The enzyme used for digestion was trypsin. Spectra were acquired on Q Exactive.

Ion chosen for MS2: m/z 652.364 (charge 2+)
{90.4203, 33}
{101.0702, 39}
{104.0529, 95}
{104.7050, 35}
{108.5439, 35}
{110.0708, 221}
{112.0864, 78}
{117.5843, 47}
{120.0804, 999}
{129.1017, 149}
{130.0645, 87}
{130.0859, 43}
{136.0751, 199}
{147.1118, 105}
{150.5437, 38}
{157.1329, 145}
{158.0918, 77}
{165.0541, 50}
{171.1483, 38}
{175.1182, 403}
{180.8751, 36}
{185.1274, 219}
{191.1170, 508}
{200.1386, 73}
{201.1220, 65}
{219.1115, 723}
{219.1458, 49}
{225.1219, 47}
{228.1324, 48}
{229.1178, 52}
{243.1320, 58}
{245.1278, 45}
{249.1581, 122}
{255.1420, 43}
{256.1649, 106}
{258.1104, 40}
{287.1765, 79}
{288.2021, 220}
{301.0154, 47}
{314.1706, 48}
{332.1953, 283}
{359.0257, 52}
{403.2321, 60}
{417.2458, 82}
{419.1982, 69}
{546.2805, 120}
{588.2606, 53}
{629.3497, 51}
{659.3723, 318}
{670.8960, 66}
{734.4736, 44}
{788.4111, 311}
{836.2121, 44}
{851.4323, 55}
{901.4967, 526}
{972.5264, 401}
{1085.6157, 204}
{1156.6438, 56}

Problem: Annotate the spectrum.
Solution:
mz,ion
175.1182,y1 +R
288.2021,y2 +L
417.2458,y3 +E
546.2805,y4 +E
659.3723,y5 +L
788.4111,y6 +E
901.4967,y7 +L
972.5264,y8 +A
1085.6157,y9 +L
1156.6438,y10 +A
219.1115,b2 +FA
332.1953,b3 +L
403.2321,b4 +A
158.0918,y1-NH3
191.1170,a2
157.1329,internal-AL-CO
185.1274,internal-AL
225.1219,internal-LE-H2O
243.1320,internal-LE
256.1649,internal-ALA
314.1706,internal-ALE
112.0864,imm R-NH3
120.0804,imm F

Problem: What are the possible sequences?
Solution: FALALELEELR, 99%

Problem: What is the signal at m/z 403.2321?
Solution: m/z 403.2321 is identified as b4, representing the first 4 residues (FALA), charge 1+.

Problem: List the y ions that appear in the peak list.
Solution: y1, y2, y3, y4, y5, y6, y7, y8, y9 and y10.